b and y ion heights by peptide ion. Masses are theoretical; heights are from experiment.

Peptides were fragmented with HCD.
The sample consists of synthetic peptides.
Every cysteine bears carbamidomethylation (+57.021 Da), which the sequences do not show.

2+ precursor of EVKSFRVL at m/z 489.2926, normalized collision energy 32
m/z:132.102; height:0.04; label:y(1)
m/z:229.118; height:0.04; label:b(2)
m/z:231.170; height:0.02; label:y(2)
m/z:375.237; height:0.23; label:y(6)++
m/z:387.271; height:0.06; label:y(3)
m/z:423.745; height:0.12; label:b(7)++
m/z:424.771; height:0.03; label:y(7)++
m/z:534.340; height:0.22; label:y(4)
m/z:621.372; height:1.00; label:y(5)
m/z:749.467; height:0.48; label:y(6)
m/z:848.535; height:0.01; label:y(7)

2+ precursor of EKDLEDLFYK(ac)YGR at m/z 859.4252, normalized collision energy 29
m/z:175.119; height:0.05; label:y(1)
m/z:232.140; height:0.23; label:y(2)
m/z:258.145; height:0.13; label:b(2)
m/z:373.172; height:0.39; label:b(3)
m/z:395.204; height:0.36; label:y(3)
m/z:486.256; height:0.16; label:b(4)
m/z:565.309; height:0.37; label:y(4)
m/z:615.298; height:0.14; label:b(5)
m/z:728.373; height:0.65; label:y(5)
m/z:730.325; height:0.20; label:b(6)
m/z:794.904; height:0.20; label:y(12)++
m/z:843.409; height:0.12; label:b(7)
m/z:875.441; height:0.90; label:y(6)
m/z:988.525; height:0.64; label:y(7)
m/z:990.478; height:0.08; label:b(8)
m/z:1103.552; height:1.00; label:y(8)
m/z:1153.541; height:0.04; label:b(9)
m/z:1232.595; height:0.89; label:y(9)
m/z:1323.647; height:0.07; label:b(10)
m/z:1345.679; height:0.42; label:y(10)
m/z:1460.706; height:0.82; label:y(11)

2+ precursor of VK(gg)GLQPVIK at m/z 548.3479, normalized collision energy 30
m/z:147.113; height:0.18; label:y(1)
m/z:260.197; height:0.13; label:y(2)
m/z:320.692; height:0.03; label:b(5)++
m/z:342.214; height:0.12; label:b(2)
m/z:359.265; height:0.01; label:y(3)
m/z:369.219; height:0.07; label:b(6)++
m/z:399.235; height:0.01; label:b(3)
m/z:418.753; height:0.02; label:b(7)++
m/z:456.318; height:0.35; label:y(4)
m/z:498.814; height:0.44; label:y(8)++
m/z:512.319; height:0.03; label:b(4)
m/z:584.377; height:0.04; label:y(5)
m/z:640.378; height:0.20; label:b(5)
m/z:697.461; height:0.05; label:y(6)
m/z:737.430; height:0.04; label:b(6)
m/z:754.482; height:1.00; label:y(7)
m/z:836.499; height:0.11; label:b(7)
m/z:949.583; height:0.05; label:b(8)
m/z:996.620; height:0.07; label:y(8)

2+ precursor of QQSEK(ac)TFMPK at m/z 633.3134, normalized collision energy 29
m/z:147.113; height:0.13; label:y(1)
m/z:244.166; height:1.00; label:y(2)
m/z:257.124; height:0.10; label:b(2)
m/z:375.206; height:0.21; label:y(3)
m/z:397.217; height:0.01; label:y(6)++
m/z:473.199; height:0.02; label:b(4)
m/z:505.255; height:0.04; label:y(8)++
m/z:522.274; height:0.11; label:y(4)
m/z:623.322; height:0.27; label:y(5)
m/z:793.428; height:0.24; label:y(6)
m/z:922.470; height:0.09; label:y(7)
m/z:1009.502; height:0.42; label:y(8)

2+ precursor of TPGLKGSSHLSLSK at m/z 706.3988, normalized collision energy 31
m/z:147.113; height:0.17; label:y(1)
m/z:199.108; height:0.24; label:b(2)
m/z:234.145; height:0.48; label:y(2)
m/z:256.129; height:0.37; label:b(3)
m/z:347.229; height:0.14; label:y(3)
m/z:369.213; height:0.36; label:b(4)
m/z:433.230; height:0.08; label:b(9)++
m/z:434.261; height:0.49; label:y(4)
m/z:489.772; height:0.20; label:b(10)++
m/z:497.308; height:0.20; label:b(5)
m/z:522.296; height:0.25; label:y(10)++
m/z:533.288; height:0.46; label:b(11)++
m/z:547.345; height:0.06; label:y(5)
m/z:578.838; height:0.19; label:y(11)++
m/z:589.830; height:0.27; label:b(12)++
m/z:607.349; height:0.63; label:y(12)++
m/z:633.346; height:0.49; label:b(13)++
m/z:655.875; height:0.77; label:y(13)++
m/z:858.468; height:0.08; label:y(8)
m/z:865.453; height:0.10; label:b(9)
m/z:915.489; height:1.00; label:y(9)
m/z:978.537; height:0.21; label:b(10)
m/z:1043.584; height:0.69; label:y(10)
m/z:1065.569; height:0.07; label:b(11)
m/z:1156.668; height:0.07; label:y(11)
m/z:1178.653; height:0.15; label:b(12)
m/z:1213.690; height:0.25; label:y(12)

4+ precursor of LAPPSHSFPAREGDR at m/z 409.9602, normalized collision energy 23
m/z:185.128; height:0.07; label:b(2)
m/z:400.704; height:0.03; label:y(7)++
m/z:452.553; height:0.11; label:y(12)+++
m/z:484.904; height:1.00; label:y(13)+++
m/z:508.583; height:0.05; label:y(14)+++
m/z:517.754; height:0.02; label:y(9)++
m/z:629.800; height:0.02; label:y(11)++
m/z:678.326; height:0.08; label:y(12)++

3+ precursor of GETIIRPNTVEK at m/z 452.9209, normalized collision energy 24
m/z:147.113; height:0.17; label:y(1)
m/z:187.071; height:0.51; label:b(2)
m/z:276.155; height:0.08; label:y(2)
m/z:288.119; height:0.15; label:b(3)
m/z:422.238; height:0.17; label:y(7)++
m/z:441.246; height:0.39; label:b(8)++
m/z:478.780; height:0.73; label:y(8)++
m/z:535.322; height:0.31; label:y(9)++
m/z:585.846; height:1.00; label:y(10)++
m/z:687.367; height:0.07; label:y(6)

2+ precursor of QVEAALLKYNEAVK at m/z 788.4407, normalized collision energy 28
m/z:147.113; height:0.60; label:y(1)
m/z:228.134; height:0.60; label:b(2)
m/z:246.181; height:0.40; label:y(2)
m/z:357.177; height:0.40; label:b(3)
m/z:499.251; height:0.40; label:b(5)
m/z:612.335; height:0.40; label:b(6)
m/z:674.877; height:0.40; label:y(12)++
m/z:723.367; height:0.80; label:y(6)
m/z:851.462; height:1.00; label:y(7)
m/z:964.546; height:1.00; label:y(8)
m/z:1077.630; height:0.60; label:y(9)
m/z:1148.667; height:0.60; label:y(10)
m/z:1219.704; height:0.60; label:y(11)
m/z:1348.747; height:1.00; label:y(12)

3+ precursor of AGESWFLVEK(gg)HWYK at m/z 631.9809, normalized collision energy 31
m/z:129.066; height:0.46; label:b(2)
m/z:147.113; height:0.16; label:y(1)
m/z:258.108; height:0.24; label:b(3)
m/z:310.176; height:0.24; label:y(2)
m/z:345.140; height:0.10; label:b(4)
m/z:438.230; height:0.06; label:y(5)++
m/z:496.255; height:0.21; label:y(3)
m/z:502.751; height:0.08; label:y(6)++
m/z:531.220; height:0.02; label:b(5)
m/z:552.285; height:0.25; label:y(7)++
m/z:608.827; height:0.43; label:y(8)++
m/z:633.314; height:0.25; label:y(4)
m/z:682.362; height:1.00; label:y(9)++
m/z:775.401; height:0.42; label:y(10)++
m/z:818.917; height:0.89; label:y(11)++
m/z:874.415; height:0.12; label:b(13)++
m/z:875.452; height:0.24; label:y(5)
m/z:883.438; height:0.31; label:y(12)++
m/z:911.949; height:0.64; label:y(13)++
m/z:1004.495; height:0.50; label:y(6)
m/z:1103.563; height:0.41; label:y(7)
m/z:1216.647; height:0.28; label:y(8)
m/z:1363.716; height:0.16; label:y(9)

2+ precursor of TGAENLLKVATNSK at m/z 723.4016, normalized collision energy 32
m/z:147.113; height:0.26; label:y(1)
m/z:159.076; height:0.42; label:b(2)
m/z:230.114; height:0.50; label:b(3)
m/z:234.145; height:0.50; label:y(2)
m/z:348.188; height:0.29; label:y(3)
m/z:359.156; height:0.26; label:b(4)
m/z:449.235; height:0.47; label:y(4)
m/z:473.199; height:0.21; label:b(5)
m/z:520.273; height:0.71; label:y(5)
m/z:544.327; height:0.26; label:y(10)++
m/z:586.283; height:0.47; label:b(6)
m/z:608.848; height:0.29; label:y(11)++
m/z:619.341; height:0.95; label:y(6)
m/z:644.367; height:0.32; label:y(12)++
m/z:672.878; height:0.32; label:y(13)++
m/z:699.367; height:0.21; label:b(7)
m/z:747.436; height:0.97; label:y(7)
m/z:827.462; height:0.05; label:b(8)
m/z:860.520; height:1.00; label:y(8)
m/z:926.531; height:0.32; label:b(9)
m/z:973.604; height:0.37; label:y(9)
m/z:997.568; height:0.16; label:b(10)
m/z:1087.647; height:0.39; label:y(10)
m/z:1098.615; height:0.05; label:b(11)
m/z:1212.658; height:0.11; label:b(12)
m/z:1216.690; height:0.13; label:y(11)